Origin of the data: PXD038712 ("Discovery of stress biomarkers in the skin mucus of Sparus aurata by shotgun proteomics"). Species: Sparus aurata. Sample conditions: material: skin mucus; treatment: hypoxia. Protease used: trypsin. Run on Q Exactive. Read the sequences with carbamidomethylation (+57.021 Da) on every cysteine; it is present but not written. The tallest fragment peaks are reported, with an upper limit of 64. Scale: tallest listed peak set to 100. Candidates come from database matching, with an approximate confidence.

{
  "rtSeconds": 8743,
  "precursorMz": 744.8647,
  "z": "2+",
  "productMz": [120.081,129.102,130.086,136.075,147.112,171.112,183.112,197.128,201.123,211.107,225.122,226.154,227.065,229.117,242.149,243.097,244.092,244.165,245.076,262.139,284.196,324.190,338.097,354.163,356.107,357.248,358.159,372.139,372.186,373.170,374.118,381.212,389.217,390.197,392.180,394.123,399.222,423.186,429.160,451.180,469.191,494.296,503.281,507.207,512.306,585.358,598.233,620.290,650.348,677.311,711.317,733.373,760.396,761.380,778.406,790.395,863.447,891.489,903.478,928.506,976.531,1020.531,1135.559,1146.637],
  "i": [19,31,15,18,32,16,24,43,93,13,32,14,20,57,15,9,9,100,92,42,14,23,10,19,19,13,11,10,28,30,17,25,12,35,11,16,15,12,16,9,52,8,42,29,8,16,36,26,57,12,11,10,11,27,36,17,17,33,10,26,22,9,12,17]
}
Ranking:
1. (-17.03)-QLEDELQFLQDK, firm
Modifications: cyclisation to pyroglutamate on the N-terminus | Precursor mass error: +0.3 ppm | From protein: Periplakin (PPL, A0A671V0I1) | Protein's organism: Sparus aurata | Neutral mass: 1487.715 Da
Fragment ions: {"120.081": "imm F", "129.102": "y1-H2O", "130.086": "y1-NH3", "147.112": "y1", "197.128": "a2", "225.122": "b2", "262.139": "y2", "354.163": "b3", "356.107": "int EDE-H2O", "358.159": "int LED", "372.186": "y3-H2O", "373.170": "y3-NH3", "374.118": "int EDE", "389.217": "int LQF", "390.197": "y3", "451.180": "b4-H2O", "469.191": "b4", "503.281": "y4", "598.233": "b5", "650.348": "y5", "711.317": "b6", "760.396": "y6-H2O", "761.380": "y6-NH3", "778.406": "y6", "891.489": "y7", "1020.531": "y8", "1135.559": "y9"}
Probable co-eluting peptide: EVLGLLDDYLIPK, 2+, precursor 744.42. Ions: b2 229.117, y2 244.165, y3 357.248, b4 399.222, b5 512.306, y7 863.447, y8 976.531, y10 1146.637